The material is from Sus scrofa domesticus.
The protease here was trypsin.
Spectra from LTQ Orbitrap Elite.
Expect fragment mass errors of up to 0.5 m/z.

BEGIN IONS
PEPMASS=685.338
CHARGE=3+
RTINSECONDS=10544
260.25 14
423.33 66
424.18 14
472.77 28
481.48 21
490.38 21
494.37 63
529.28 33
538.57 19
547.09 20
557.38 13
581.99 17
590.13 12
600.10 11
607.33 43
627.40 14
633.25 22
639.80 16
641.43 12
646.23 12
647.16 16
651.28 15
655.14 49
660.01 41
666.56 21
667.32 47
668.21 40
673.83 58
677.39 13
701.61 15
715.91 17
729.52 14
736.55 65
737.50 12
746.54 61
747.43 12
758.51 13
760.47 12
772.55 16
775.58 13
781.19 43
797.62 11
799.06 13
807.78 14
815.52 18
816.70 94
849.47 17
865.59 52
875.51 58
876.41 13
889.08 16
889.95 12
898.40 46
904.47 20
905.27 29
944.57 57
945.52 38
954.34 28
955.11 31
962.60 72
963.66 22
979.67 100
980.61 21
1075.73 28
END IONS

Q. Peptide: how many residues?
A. It contains 17 residues.

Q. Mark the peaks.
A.
260.25,y2 +LK
423.33,y3 +Y
494.37,y4 +A
736.55,y6 +EL
865.59,y7 +E
979.67,y8 +N
490.38,y8²⁺
547.09,y9²⁺ +L
655.14,y11²⁺ +ES
775.58,y13²⁺ +QI
746.54,b6
875.51,b7 +E
962.60,b8 +S
660.01,b11²⁺ +LNE
781.19,b13²⁺ +EL
816.70,b14²⁺ +A
898.40,b15²⁺ +Y
889.08,b15-H2O²⁺
538.57,b9²⁺ or y9-NH3²⁺
1075.73,y9-NH3 or b9
424.18,y3 isotope
737.50,y6 isotope
747.43,b6 isotope
876.41,b7 isotope
963.66,b8 isotope
980.61,y8 isotope

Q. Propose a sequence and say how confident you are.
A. DLEM(ox)QIESLNEELAYLK [99%]

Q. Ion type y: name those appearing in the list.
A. y2, y3, y4, y6, y7, y8, y9, y11 and y13.